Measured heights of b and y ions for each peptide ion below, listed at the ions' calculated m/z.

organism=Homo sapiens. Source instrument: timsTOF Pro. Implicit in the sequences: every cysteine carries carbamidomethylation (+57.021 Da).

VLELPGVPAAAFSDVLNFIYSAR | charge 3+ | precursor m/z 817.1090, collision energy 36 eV
213.160 85 b2
246.156 62 y2
342.202 53 b3
492.269 78 y8(2+)
496.251 58 y4
609.336 29 y5
708.429 58 b7
756.404 48 y6
870.447 100 y7
871.449 56 y16(2+)
947.556 45 b10
983.531 42 y8
1197.626 42 y10

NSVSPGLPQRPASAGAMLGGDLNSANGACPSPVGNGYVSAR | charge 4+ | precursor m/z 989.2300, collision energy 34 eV
298.164 79 y5(2+)
333.188 75 y3
432.257 53 y4
510.267 62 y10(2+)
602.309 57 y12(2+)
602.825 66 b12(2+)
652.341 78 y6
655.341 42 b7
682.325 85 y13(2+)
710.371 53 b15(2+)
803.376 84 y16(2+)
811.409 100 b17(2+)
823.406 41 y8
867.951 63 b18(2+)
896.462 62 b19(2+)
1019.527 41 y10
1081.998 61 y22(2+)
1096.050 68 b23(2+)
1110.509 84 y23(2+)
1167.051 36 y24(2+)
1203.612 42 y12
1204.643 42 b12
1232.571 85 y25(2+)
1376.151 51 b29(2+)

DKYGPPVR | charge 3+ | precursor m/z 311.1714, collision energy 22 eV
274.187 80 y2
371.240 100 y3
407.193 81 b3
464.214 63 b4
468.293 53 y4
525.314 59 y5
688.378 38 y6

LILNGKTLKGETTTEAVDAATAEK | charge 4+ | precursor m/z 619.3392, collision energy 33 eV
227.175 54 b2
276.155 80 y2
347.193 45 y3
448.240 59 y4
454.302 100 b4
519.277 96 y5
590.314 66 y6
639.419 7 b6
685.406 45 b13(2+)
705.341 75 y7
740.466 28 b7
747.352 30 y15(2+)
800.451 18 b15(2+)
804.410 69 y8
811.399 23 y16(2+)
835.970 28 b16(2+)
875.447 36 y9
1004.490 36 y10

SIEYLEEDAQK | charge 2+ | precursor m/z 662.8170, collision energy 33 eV
201.123 20 b2
330.166 51 b3
346.208 21 y3
461.235 21 y4
493.229 70 b4
590.278 48 y5
606.313 25 b5
719.321 100 y6
735.356 33 b6
832.405 24 y7
864.399 30 b7
995.468 23 y8
1124.511 38 y9